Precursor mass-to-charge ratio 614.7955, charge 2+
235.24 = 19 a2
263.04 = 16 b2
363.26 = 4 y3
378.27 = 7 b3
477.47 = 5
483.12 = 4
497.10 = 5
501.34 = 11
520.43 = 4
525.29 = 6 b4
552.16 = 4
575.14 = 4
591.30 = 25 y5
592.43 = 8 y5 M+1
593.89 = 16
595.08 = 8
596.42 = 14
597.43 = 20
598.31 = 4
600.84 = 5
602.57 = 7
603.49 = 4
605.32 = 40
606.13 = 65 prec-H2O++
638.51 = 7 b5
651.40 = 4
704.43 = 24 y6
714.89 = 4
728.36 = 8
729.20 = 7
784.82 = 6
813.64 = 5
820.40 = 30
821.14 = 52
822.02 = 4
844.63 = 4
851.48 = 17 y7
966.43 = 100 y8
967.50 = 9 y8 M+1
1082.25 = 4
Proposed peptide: YVDFLNNSEK, 99%
Formula: C55H81N13O19
Calculated monoisotopic mass: 1227.5772 Da
Precursor error: -0.6 ppm
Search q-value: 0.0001
Precursor neutral mass: 1227.576 Da

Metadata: The study covers Bathymodiolus thermophilus and Bathymodiolus azoricus. Conditions of this sample: material: gill tissue. Protein cleavage by trypsin. Fragment masses are of low resolution, good to about 0.5 m/z.